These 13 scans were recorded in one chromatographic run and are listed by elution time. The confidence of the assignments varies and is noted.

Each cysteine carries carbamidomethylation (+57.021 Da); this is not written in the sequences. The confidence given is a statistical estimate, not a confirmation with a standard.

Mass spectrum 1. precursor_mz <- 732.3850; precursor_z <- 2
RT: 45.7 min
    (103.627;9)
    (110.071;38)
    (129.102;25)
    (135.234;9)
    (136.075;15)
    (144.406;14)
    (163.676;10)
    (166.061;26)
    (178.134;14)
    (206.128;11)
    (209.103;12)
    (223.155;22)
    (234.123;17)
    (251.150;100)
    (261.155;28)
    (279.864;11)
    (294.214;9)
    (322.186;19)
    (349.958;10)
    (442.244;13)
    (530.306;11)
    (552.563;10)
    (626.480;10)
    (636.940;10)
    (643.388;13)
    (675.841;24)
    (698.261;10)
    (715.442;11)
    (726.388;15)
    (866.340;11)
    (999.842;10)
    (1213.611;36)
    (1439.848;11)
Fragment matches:
- 110.07: imm. H
- 129.10: y1-H2O+
- 136.08: imm. Y
- 209.10: int. HA
- 223.16: a2+
- 251.15: b2+
- 261.16: y2+
- 322.19: b3+
- 675.84: y12++
- 726.39: b7+
- 1213.61: y11+
Candidates, best first:
1. LHAGTVFVNTYNK: 0.90
Molecular formula: C67H102N18O19 | From protein: Aldehyde dehydrogenase 1 family member L1 (ALDH1L1, A0A671UEE5)

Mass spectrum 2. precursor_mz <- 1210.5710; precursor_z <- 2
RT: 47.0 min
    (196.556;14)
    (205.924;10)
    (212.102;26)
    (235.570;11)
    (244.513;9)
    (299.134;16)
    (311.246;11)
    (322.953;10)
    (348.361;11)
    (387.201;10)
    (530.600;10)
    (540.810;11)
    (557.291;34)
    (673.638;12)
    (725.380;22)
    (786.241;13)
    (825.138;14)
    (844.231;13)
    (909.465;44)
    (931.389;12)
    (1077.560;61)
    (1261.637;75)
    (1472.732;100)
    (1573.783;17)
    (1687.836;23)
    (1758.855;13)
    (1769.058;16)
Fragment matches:
- 212.10: int. PN
- 299.13: int. PNS
- 557.29: y5+
- 725.38: y7+
- 909.47: y9+
- 1077.56: y11+
- 1261.64: y13+
- 1472.73: y15+
- 1573.78: y16+
- 1687.84: y17+
- 1758.86: y18+
Candidates, best first:
1. EYPNSAANTPNPSPAPSPAPSPEK: 0.90
Molecular formula: C105H158N28O38 | From protein: Pyridoxal phosphate homeostasis protein (PLPBP, A0A671TTM1)

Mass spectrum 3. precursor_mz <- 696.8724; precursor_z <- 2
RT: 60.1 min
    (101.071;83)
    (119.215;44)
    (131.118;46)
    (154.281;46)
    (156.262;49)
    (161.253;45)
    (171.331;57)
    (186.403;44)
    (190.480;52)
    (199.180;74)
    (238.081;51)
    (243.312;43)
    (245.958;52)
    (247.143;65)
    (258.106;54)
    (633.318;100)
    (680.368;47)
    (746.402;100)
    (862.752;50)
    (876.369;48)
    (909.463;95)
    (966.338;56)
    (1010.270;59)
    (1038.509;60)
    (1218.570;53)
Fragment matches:
- 101.07: imm. Q
- 199.18: a2+
- 258.11: int. EGA
- 633.32: y6+
- 746.40: y7+
- 909.46: y8+
- 1038.51: y9+
Candidates, best first:
1. ILQEYITQEGAK: 0.90
Molecular formula: C62H101N15O21 | From protein: AP-1 complex subunit mu-2 (AP1M2, A0A671YQC3)

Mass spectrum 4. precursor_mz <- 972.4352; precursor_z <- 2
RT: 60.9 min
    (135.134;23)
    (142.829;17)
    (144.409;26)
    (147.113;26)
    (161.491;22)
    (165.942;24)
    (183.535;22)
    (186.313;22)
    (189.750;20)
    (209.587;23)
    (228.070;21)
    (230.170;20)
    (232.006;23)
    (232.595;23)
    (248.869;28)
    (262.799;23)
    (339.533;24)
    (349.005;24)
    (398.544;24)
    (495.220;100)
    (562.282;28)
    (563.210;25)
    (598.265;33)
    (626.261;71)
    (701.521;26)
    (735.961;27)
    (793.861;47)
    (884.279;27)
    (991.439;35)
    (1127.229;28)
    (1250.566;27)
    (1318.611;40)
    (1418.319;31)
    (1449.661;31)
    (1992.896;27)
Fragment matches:
- 147.11: y1+
- 495.22: b4+
- 562.28: y5+
- 598.27: a5+
- 626.26: b5+
- 793.86: y14++
- 991.44: y9+
- 1318.61: y12+
- 1449.66: y13+
Candidates, best first:
1. DELHMVEVEGQDTEGQK: 0.90
Molecular formula: C79H126N22O33S | From protein: Nucleophosmin 1a (npm1a, A0A671TUQ4)

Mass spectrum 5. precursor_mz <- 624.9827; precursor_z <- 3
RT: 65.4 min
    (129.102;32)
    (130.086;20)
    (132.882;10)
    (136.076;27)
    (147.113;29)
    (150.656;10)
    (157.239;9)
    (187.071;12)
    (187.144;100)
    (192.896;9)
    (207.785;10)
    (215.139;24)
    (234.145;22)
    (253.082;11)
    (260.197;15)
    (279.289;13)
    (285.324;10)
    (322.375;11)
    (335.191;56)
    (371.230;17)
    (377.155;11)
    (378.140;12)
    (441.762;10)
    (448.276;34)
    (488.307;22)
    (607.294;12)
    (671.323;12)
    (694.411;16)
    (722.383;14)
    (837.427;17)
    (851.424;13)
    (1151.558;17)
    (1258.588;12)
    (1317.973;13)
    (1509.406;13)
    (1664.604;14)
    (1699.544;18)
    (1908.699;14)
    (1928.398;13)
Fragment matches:
- 129.10: y1-H2O+
- 130.09: y1-NH3+
- 136.08: imm. Y
- 147.11: y1+
- 187.07: int. EG
- 187.14: a2+
- 215.14: b2+
- 260.20: y2+
- 371.23: y3-H2O+
- 488.31: y4+
- 722.38: b6+
- 837.43: y7+
- 851.42: b7+
- 1151.56: y10+
Candidates, best first:
1. TLQEHLEGQGEYVELK: 0.90
Molecular formula: C82H129N21O29 | From protein: Ribosome binding protein 1a (RRBP1, A0A671YV38)

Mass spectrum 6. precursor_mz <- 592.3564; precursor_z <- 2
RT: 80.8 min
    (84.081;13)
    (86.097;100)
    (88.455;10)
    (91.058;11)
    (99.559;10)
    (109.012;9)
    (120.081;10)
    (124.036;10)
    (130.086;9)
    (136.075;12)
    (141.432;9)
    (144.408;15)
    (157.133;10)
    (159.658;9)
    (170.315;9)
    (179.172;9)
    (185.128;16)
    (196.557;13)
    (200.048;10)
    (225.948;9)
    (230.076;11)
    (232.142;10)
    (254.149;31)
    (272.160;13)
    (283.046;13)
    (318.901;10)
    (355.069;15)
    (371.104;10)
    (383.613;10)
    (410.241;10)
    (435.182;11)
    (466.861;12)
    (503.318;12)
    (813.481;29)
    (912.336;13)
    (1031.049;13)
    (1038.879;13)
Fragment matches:
- 84.08: imm. K-NH3
- 86.10: imm. L/I
- 130.09: y1-NH3+
- 157.13: a2+
- 185.13: b2+
- 254.15: b3-H2O+
- 272.16: b3+
- 410.24: int. VPNV
- 503.32: y5+
- 813.48: y8+
Candidates, best first:
1. LASVPNVVGSLK: 0.90
Molecular formula: C53H94N14O16 | From protein: Leucine rich repeat containing 47 (LRRC47, A0A671U3E4)

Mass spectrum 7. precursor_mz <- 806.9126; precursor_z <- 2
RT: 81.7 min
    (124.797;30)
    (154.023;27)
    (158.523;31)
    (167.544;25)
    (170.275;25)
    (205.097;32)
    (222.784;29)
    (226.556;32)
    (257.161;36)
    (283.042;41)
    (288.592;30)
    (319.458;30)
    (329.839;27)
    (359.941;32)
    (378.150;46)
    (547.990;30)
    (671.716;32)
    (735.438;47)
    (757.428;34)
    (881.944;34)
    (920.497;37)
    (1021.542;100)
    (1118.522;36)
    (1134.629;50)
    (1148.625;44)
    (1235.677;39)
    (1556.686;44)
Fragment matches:
- 257.16: y2-NH3+
- 378.15: b3+
- 757.43: y7+
- 920.50: y8+
- 1021.54: y9+
- 1134.63: y10+
- 1235.68: y11+
Candidates, best first:
1. MVM(+15.99)TLTYQGVQAVR: 0.70
2. M(+15.99)VMTLTYQGVQAVR: 0.20
Too few site-determining ions to place the modification firmly.

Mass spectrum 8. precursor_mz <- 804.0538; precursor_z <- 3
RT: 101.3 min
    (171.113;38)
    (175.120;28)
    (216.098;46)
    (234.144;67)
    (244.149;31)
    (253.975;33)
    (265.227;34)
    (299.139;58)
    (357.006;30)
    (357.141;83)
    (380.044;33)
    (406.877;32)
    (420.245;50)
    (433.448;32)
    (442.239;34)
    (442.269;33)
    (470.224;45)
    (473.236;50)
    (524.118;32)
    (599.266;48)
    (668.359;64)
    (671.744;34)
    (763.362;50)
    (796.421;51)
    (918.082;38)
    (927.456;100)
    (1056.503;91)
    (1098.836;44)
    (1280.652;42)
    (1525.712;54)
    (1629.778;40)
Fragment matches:
- 216.10: b2+
- 234.14: y2+
- 357.14: int. PSGD
- 420.25: y4+
- 470.22: int. PSGDI
- 599.27: int. PSGDIE
- 668.36: y6+
- 763.36: y14++
- 796.42: y7+
- 927.46: y8+
- 1056.50: y9+
- 1525.71: y14+
Candidates, best first:
1. SQSEGPVVTPSGDIEMQTFSVSK: 0.90
Molecular formula: C102H164N26O39S | From protein: Anion exchange protein (SLC4A1, A0A671YQ03)

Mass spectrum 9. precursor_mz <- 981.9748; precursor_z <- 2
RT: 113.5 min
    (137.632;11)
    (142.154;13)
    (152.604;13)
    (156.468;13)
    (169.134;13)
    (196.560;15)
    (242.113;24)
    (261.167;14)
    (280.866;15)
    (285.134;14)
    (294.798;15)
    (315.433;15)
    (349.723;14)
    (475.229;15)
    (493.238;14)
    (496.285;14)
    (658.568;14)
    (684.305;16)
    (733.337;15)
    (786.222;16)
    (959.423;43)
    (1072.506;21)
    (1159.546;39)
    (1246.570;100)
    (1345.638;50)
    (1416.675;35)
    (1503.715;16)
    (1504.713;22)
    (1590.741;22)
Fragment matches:
- 242.11: b3-H2O+
- 684.31: y6+
- 959.42: y9+
- 1072.51: y10+
- 1159.55: y11+
- 1246.57: y12+
- 1345.64: y13+
- 1416.68: y14+
- 1503.72: y15+
- 1504.71: y15+ isotope
- 1590.74: y16+
Candidates, best first:
1. ASTLSSAVSSLSSTGMSFSR: 0.90
Molecular formula: C80H135N23O32S | From protein: Phosphatidylinositol-binding clathrin assembly protein (si:ch211-200p22.4, A0A671VWH4)

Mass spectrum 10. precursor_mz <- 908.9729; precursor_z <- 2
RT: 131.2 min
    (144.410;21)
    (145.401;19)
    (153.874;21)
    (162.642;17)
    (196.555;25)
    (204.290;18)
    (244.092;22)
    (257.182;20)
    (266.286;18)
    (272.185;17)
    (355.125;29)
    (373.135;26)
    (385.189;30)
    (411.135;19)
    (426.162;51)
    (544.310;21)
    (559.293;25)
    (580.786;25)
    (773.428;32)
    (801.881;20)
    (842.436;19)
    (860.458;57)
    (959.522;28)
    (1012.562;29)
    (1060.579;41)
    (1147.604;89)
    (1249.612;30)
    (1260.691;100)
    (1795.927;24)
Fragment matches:
- 244.09: int. DGA
- 355.13: b4-H2O+
- 373.14: b4+
- 426.16: b5-H2O+
- 559.29: y5+
- 773.43: y7+
- 860.46: y8+
- 959.52: y9+
- 1060.58: y10+
- 1147.60: y11+
- 1260.69: y12+
Candidates, best first:
1. EDGAAILSTVSTIAQNAR: 0.90
Molecular formula: C75H129N23O29 | From protein: NADH-ubiquinone oxidoreductase 75 kDa subunit, mitochondrial (NDUFS1, A0A671UI22)

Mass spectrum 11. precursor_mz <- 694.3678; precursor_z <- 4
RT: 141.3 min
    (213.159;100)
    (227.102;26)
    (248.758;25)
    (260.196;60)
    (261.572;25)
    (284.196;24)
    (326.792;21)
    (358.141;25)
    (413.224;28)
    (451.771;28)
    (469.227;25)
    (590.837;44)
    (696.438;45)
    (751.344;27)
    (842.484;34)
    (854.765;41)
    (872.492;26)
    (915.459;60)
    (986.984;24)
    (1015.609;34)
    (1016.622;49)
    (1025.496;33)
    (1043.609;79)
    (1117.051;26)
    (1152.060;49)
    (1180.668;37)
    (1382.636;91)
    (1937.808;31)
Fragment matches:
- 213.16: b2+
- 260.20: y2+
- 284.20: b3+
- 358.14: int. PEM
- 751.34: y12-H2O++
- 854.77: y23+++
- 1025.50: y8+
- 1382.64: y11+
Candidates, best first:
1. VLAAGGRPIIGHLHPEMYEIMNDIK: 0.60

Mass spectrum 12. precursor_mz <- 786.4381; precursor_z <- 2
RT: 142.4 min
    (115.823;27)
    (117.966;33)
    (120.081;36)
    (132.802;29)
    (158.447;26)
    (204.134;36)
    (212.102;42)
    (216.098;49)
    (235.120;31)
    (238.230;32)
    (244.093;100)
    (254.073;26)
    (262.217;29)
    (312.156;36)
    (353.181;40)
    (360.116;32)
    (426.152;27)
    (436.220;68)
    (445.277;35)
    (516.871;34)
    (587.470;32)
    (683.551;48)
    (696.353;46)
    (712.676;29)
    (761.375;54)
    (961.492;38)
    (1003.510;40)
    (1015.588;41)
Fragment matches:
- 204.13: y2+
- 216.10: a2+
- 244.09: b2+
- 445.28: y4+
- 1015.59: y9+
Candidates, best first:
1. NELSIELQSLLQGK: 0.90
Molecular formula: C68H118N18O24 | From protein: Myosin-9 (MYH9, A0A671YF00)

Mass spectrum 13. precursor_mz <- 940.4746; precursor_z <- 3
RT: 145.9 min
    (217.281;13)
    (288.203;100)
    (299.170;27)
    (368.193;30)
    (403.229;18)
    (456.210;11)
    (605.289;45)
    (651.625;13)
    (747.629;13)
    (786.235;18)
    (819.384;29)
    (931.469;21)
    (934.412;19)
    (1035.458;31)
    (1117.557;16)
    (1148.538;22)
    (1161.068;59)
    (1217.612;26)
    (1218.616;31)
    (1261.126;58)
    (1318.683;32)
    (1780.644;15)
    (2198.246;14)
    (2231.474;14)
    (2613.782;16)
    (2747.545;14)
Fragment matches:
- 288.20: y2+
- 299.17: b3+
- 368.19: b4-H2O+
- 403.23: y3+
- 605.29: y5+
- 819.38: y7+
- 934.41: y8+
- 1035.46: y9+
- 1117.56: y19++
- 1148.54: y10+
- 1161.07: y20++
- 1217.61: y21++
- 1261.13: y22++
Candidates, best first:
1. NALSLSMLESLRENILTDVDSDDLR: 0.90
Molecular formula: C117H199N33O45S | From protein: Enoyl-CoA hydratase domain-containing protein 3, mitochondrial (ECHDC3, A0A671XYS3)

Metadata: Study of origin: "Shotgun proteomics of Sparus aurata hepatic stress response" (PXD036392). Source species: Sparus aurata. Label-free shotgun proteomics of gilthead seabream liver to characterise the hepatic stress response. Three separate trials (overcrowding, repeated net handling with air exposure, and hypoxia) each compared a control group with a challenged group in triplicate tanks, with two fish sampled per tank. Sample details: material: liver; trial: overcrowding; time: 54 days. Digest: trypsin. For these measurements the instrument was Q Exactive.